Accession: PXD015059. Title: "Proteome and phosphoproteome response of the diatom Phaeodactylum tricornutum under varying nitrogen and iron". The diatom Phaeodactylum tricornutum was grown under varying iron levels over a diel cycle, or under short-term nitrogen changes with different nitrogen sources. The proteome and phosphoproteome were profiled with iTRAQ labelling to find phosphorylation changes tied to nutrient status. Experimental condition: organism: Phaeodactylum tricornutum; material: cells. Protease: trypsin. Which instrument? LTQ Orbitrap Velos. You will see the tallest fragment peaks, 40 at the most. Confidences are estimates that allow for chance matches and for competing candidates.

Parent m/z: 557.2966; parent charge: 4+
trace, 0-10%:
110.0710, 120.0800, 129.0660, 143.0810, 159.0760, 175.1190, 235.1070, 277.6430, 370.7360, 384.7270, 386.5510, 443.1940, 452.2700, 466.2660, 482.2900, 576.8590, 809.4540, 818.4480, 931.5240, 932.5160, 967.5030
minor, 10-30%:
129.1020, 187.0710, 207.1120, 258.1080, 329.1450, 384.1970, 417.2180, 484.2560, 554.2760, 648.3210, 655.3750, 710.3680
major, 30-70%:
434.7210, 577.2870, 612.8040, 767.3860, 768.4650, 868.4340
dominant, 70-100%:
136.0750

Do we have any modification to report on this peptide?
No reportable modification.

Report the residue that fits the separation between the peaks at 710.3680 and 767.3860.
For a gap of 57.0180, the match is glycine (G), with residue mass 57.0215.

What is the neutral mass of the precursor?
(m/z − 1.00728) × 4 = 2225.157 Da.

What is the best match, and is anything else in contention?
TGKPITGLYAAGEVTGGVHGANR (confidence 0.99)

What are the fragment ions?
m/z 175.1190: y1 +R
m/z 417.2180: y4 +GAN
m/z 554.2760: y5 +H
m/z 277.6430: y5++
m/z 710.3680: y7 +GV
m/z 767.3860: y8 +G
m/z 384.1970: y8++
m/z 868.4340: y9 +T
m/z 434.7210: y9++
m/z 967.5030: y10 +V
m/z 484.2560: y10++
m/z 577.2870: y12++ +GE
m/z 612.8040: y13++ +A
m/z 648.3210: y14++ +A
m/z 159.0760: b2 +TG
m/z 655.3750: b7
m/z 768.4650: b8 +L
m/z 384.7270: b8++
m/z 931.5240: b9 +Y
m/z 466.2660: b9++
m/z 129.0660: int AG
m/z 143.0810: int AA
m/z 187.0710: int GE
m/z 207.1120: int YA-CO
m/z 235.1070: int YA
m/z 258.1080: int AGE
m/z 329.1450: int AAGE
m/z 110.0710: immonium H
m/z 136.0750: immonium Y

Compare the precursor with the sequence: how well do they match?
m/z calculated: 557.2961. Resulting error: +0.9 ppm.

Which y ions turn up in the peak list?
y1, y4, y5, y7, y8, y9, y10, y12, y13 and y14.